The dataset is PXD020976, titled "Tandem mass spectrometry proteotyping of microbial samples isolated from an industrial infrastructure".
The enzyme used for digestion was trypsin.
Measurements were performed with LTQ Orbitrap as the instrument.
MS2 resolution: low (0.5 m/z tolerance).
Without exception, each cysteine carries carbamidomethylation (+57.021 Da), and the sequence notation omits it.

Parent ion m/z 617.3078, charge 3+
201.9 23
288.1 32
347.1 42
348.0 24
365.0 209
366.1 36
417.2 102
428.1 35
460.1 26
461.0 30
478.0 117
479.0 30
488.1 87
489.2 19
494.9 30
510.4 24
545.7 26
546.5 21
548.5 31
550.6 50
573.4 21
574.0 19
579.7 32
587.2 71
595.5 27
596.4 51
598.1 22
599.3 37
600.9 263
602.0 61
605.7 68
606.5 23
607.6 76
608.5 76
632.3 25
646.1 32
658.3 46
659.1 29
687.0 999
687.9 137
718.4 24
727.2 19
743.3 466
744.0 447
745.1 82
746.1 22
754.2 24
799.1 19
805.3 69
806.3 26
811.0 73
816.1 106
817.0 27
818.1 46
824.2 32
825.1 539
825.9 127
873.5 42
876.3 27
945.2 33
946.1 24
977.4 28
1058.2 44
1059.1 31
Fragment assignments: 494.9 (y8++), 600.9 (y10++ +PD), 658.3 (y11++ +D), 687.0 (y12++ +G), 743.3 (y13++ +L), 825.1 (y14++ +Y), 365.0 (b3+ +NSY), 478.0 (b4+ +L), 816.1 (y14-H2O++), 347.1 (b3-H2O+), 632.3 (b6-H2O+), 366.1 (b3+ isotope), 479.0 (b4+ isotope)
Peptide: NSYLGDPDFVKNPLDR, 90%
Chemical formula: C82H124N22O27; Precursor error: +0.5 ppm; Explained intensity: 53%; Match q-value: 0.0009; Stretches of unproven order: N1-S2, P7-D8, F9-R16